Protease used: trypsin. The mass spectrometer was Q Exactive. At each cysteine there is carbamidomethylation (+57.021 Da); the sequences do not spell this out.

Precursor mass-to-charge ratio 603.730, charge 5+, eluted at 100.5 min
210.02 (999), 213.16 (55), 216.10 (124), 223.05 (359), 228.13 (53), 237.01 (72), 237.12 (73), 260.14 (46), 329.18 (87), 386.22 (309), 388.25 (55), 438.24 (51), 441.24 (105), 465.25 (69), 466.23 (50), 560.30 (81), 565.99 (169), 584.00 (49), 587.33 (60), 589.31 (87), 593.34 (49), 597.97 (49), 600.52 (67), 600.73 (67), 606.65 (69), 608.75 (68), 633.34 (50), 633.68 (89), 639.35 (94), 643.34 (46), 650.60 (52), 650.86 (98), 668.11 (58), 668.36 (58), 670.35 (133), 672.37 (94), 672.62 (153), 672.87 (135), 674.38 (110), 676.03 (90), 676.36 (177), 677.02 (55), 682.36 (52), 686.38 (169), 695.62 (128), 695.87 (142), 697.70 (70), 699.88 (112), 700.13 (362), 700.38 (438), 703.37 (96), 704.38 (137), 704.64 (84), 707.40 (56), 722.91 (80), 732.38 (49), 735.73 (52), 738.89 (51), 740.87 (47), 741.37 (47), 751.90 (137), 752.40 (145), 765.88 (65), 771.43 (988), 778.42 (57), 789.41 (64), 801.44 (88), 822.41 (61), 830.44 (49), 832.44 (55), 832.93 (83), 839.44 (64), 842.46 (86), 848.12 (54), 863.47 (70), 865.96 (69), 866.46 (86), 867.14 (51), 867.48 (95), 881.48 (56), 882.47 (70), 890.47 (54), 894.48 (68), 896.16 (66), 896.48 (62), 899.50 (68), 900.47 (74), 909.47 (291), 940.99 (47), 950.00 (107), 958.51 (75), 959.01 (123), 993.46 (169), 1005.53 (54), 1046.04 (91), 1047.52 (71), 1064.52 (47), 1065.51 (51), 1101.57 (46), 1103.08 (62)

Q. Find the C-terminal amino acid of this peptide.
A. Lysine, K.

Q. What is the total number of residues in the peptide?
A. Peptide length = 28 residues.

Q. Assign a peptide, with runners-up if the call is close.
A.
- SIQSGPLKISSVSEVMKESKQPASQLQK (0.99)

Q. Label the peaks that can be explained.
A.
* 388.25 = y3 +LQK
* 674.38 = y6 +ASQ
* 771.43 = y7 +P
* 386.22 = y7++
* 899.50 = y8 +Q
* 686.38 = y12++
* 751.90 = y13++ +M
* 801.44 = y14++ +V
* 865.96 = y15++ +E
* 909.47 = y16++ +S
* 606.65 = y16+++
* 959.01 = y17++ +V
* 1046.04 = y19++ +SS
* 697.70 = y19+++
* 867.14 = y24+++
* 896.16 = y25+++ +S
* 329.18 = b3 +SIQ
* 881.48 = y8-H2O
* 882.47 = y8-NH3
* 441.24 = y8-H2O++
* 900.47 = y16-H2O++
* 950.00 = y17-H2O++
* 752.40 = y13++ iso1
* 866.46 = y15++ iso1
* 867.48 = y24+++ iso1

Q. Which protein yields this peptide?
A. MICOS complex subunit MIC60 (IMMT, Q16891, Homo sapiens), residues 103 to 130.

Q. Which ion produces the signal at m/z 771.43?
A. Peak at m/z 771.43, assigned y7: the last 7 residues (PASQLQK), charge 1+.

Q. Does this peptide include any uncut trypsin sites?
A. 3 altogether: after K8, K17 and K20.